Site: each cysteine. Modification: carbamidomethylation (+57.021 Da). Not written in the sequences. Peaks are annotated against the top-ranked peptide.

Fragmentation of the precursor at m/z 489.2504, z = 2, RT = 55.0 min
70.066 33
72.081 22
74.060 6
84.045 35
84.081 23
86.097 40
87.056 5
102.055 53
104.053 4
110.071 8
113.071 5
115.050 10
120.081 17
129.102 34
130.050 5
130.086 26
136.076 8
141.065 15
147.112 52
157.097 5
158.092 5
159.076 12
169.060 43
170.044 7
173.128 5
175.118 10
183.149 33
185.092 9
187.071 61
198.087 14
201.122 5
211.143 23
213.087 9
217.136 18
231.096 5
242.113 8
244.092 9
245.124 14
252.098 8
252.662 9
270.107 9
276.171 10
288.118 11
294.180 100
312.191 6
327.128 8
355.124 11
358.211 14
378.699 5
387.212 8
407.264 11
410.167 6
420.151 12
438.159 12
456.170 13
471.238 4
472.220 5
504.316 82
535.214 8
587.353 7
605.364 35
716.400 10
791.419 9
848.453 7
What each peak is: 147.112 y1 +K; 294.180 y2 +F; 407.264 y3 +L; 504.316 y4 +P; 252.662 y4^2+; 605.364 y5 +T; 848.453 y8 +GGE; 187.071 b2 +EG; 244.092 b3 +G; 129.102 y1-H2O; 130.086 y1-NH3; 276.171 y2-H2O; 587.353 y5-H2O; 716.400 y6-H2O; 387.212 y7-H2O^2+; 169.060 b2-H2O; 355.124 b4-H2O; 456.170 b5-H2O; 102.055 a1; 159.076 a2; 87.056 internal-GG-CO; 115.050 internal-GG; 183.149 internal-PL-CO; 211.143 internal-PL; 213.087 internal-ET-H2O; 231.096 internal-ET; 270.107 internal-GET-H2O; 288.118 internal-GET; 312.191 internal-TPL; 358.211 internal-PLF; 70.066 imm P; 74.060 imm T; 84.045 imm E-H2O; 84.081 imm K-NH3; 86.097 imm L/I; 120.081 imm F
Best candidate: EGGETPLFK
Certainty: low, 50%
Next best: EGGETPIFK - low, 50%
The sequence fits with Ile and with Leu.
Observed mass: 976.486 Da

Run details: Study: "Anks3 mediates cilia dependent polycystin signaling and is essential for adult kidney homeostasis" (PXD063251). The analysed material came from Mus musculus. The sample: strain: Pkd1 flox/flox; Pax8rtTA; TetOCre; material: primary kidney cell culture; extract: anti-Anks3 immunoprecipitate, 75 kDa gel band. Digestion enzyme: trypsin. These spectra were measured on Q Exactive Plus.